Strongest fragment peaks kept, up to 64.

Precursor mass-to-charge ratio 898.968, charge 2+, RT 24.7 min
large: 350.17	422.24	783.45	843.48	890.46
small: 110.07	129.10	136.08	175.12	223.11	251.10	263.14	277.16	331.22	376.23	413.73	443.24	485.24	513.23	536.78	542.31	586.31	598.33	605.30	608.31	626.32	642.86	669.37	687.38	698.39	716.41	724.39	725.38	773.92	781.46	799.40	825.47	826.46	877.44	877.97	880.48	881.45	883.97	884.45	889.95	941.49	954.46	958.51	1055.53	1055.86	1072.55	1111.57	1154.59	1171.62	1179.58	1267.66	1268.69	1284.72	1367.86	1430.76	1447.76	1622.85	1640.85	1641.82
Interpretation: SYVYIVNDQGVVERR
Conf.: very high
Alternative assignments: none found
Mods: none; Calculated monoisotopic mass: 1795.9217 Da; Explained intensity: 68%; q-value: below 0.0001; From protein: Efflux transporter, RND family, MFP subunit (Amuc_2029, B2UP68); Taxon: Akkermansia muciniphila
Marked peaks: 136.08 (immonium Y), 175.12 (y1), 223.11 (a2), 251.10 (b2), 263.14 (internal-YV), 277.16 (internal-YI), 331.22 (y2), 350.17 (b3), 413.73 (y7-NH3++), 422.24 (y7++), 443.24 (y3-NH3), 485.24 (a4), 513.23 (b4), 536.78 (y9++), 542.31 (y4-NH3), 586.31 (y10++), 608.31 (b5-H2O), 626.32 (b5), 642.86 (y11++), 698.39 (y6-NH3), 724.39 (y12++), 725.38 (b6), 773.92 (y13++), 825.47 (y7-H2O), 826.46 (y7-NH3), 843.48 (y7), 889.95 (precursor-H2O++), 890.46 (precursor-NH3++), 941.49 (y8-NH3), 954.46 (b8), 958.51 (y8), 1055.53 (y9-NH3), 1072.55 (y9), 1154.59 (y10-NH3), 1171.62 (y10), 1267.66 (y11-NH3), 1284.72 (y11), 1430.76 (y12-NH3), 1447.76 (y12), 1622.85 (b14)

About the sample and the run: Sample species: Akkermansia muciniphila ATCC BAA-835. Cell pellets lysed by sonication in Tris buffer, proteins reduced, alkylated and trypsin digested; peptides analysed by nanoLC-MS/MS on an nLC1000 with an Orbitrap Exploris 480. Cleaved with trypsin. Instrument = Orbitrap Exploris 480; fragmentation = HCD.